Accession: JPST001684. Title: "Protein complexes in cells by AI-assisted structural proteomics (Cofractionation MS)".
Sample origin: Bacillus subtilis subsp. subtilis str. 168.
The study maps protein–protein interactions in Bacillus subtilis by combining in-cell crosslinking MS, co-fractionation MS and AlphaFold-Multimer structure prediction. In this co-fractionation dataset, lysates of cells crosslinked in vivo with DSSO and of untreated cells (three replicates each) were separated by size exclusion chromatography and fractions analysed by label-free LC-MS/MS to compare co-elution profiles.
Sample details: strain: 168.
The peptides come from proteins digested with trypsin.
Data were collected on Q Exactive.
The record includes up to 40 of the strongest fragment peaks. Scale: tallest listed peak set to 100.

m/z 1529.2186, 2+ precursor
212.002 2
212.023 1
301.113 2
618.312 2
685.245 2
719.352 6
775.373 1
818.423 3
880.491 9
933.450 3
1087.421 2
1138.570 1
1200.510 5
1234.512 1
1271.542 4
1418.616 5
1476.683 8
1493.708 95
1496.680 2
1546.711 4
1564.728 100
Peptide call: RIMNITHDPEDIEMELAEMKQGEAEK
Certainty: 60%
Alternatives: something else, 40%
Neutral mass: 3056.423 Da
Peaks accounted for:
1476.68 y13-NH3
1493.71 y13
1546.71 b13-H2O
1564.73 b13